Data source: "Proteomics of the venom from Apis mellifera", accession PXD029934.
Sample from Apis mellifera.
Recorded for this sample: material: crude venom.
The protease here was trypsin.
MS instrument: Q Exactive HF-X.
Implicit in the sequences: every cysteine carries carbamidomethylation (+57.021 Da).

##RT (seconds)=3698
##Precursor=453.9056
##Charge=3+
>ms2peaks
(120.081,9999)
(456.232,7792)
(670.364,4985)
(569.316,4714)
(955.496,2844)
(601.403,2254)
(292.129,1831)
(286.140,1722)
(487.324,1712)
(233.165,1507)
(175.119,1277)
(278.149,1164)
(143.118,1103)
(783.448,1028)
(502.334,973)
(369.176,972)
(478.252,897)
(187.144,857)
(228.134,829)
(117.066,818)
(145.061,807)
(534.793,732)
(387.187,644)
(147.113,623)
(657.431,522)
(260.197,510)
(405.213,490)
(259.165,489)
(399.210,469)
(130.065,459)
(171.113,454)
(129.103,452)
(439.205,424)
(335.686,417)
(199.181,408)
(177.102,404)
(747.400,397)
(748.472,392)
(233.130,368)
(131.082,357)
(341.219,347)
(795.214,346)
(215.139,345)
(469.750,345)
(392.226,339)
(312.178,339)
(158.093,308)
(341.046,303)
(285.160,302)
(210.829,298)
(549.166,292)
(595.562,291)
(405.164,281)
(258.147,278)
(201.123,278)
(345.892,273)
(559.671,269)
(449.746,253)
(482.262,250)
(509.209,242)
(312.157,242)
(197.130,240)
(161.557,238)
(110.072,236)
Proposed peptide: SGFIGDLTIGSHR (99%)
Chemical formula: C59H94N18O19
Monoisotopic mass: 1358.6943 Da
Error: +0.5 ppm
Share of listed intensity explained: 71%
Bonds covered: 11 of 12
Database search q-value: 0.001
From protein: Uncharacterized protein LOC100577527 (100577527, A0A7M7GE53)
Protein positions: 52-64
Organism: Apis mellifera
Peaks accounted for: 175.119 [y1] | 312.178 [y2] | 399.210 [y3] | 456.232 [y4] | 569.316 [y5] | 285.160 [y5^2] | 670.364 [y6] | 335.686 [y6^2] | 783.448 [y7] | 392.226 [y7^2] | 449.746 [y8^2] | 955.496 [y9] | 478.252 [y9^2] | 534.793 [y10^2] | 145.061 [b2] | 292.129 [b3] | 405.213 [b4] | 158.093 [y1-17] | 439.205 [y4-17] | 117.066 [a2] | 143.118 [int. IG-28] | 171.113 [int. IG] | 187.144 [int. LT-28] | 197.130 [int. LT-18] | 215.139 [int. LT] | 258.147 [int. IGS] | 286.140 [int. IGD] | 387.187 [int. GDLT] | 110.072 [H immonium] | 120.081 [F immonium]